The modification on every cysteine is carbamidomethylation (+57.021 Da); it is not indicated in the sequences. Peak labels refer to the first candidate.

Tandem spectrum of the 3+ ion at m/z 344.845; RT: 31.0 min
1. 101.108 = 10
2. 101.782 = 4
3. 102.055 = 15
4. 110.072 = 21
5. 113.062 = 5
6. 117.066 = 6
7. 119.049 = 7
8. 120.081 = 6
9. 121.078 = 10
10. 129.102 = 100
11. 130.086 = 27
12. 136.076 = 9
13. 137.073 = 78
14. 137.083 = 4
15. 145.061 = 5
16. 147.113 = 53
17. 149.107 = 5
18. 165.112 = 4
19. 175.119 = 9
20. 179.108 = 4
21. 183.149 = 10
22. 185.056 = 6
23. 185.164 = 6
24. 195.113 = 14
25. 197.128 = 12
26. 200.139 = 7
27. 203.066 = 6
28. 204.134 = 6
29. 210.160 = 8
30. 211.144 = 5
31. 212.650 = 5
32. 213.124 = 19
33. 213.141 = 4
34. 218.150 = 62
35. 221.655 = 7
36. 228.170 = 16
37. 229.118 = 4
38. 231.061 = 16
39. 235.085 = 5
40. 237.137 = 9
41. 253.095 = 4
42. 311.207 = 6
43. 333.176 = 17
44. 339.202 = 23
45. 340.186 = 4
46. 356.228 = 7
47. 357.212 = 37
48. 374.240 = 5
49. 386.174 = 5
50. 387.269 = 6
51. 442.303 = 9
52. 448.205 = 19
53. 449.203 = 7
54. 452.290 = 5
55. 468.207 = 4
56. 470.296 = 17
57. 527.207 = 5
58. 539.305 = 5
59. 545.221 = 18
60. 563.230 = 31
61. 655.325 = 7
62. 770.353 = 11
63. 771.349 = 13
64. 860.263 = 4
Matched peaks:
mz,ion
129.102,y1-H2O
218.150,y2
147.113,y1
357.212,b3
563.230,y5
130.086,y1-NH3
339.202,b3-H2O
448.205,y4
545.221,y5-H2O
470.296,b4
333.176,y3
228.170,b2
231.061,int(DD)
102.055,immonium E
101.108,a1
442.303,a4
210.160,b2-H2O
200.139,y2-H2O
203.066,int(DD-CO)
211.144,b2-NH3
452.290,b4-H2O
340.186,b3-NH3
229.118,int(VE)
179.108,b3²⁺
Likeliest peptide: KVEIDDDAK 0.99
Calculated mass: 1031.5135 Da
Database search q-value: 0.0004
Measured neutral mass: 1031.513 Da
Order taken from the database: K1-V2

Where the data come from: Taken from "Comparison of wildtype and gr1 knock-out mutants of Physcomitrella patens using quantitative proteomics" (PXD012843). The sample originates from Physcomitrium patens. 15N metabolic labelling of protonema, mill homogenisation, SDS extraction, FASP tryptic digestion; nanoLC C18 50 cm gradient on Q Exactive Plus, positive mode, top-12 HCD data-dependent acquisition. Recorded for this sample: material: protonema; treatment: low light; mixed genotypes: wild type background (plastid roGFP2 sensor line) and gr1 knockout. Digestion protease: trypsin. Dissociation method: HCD.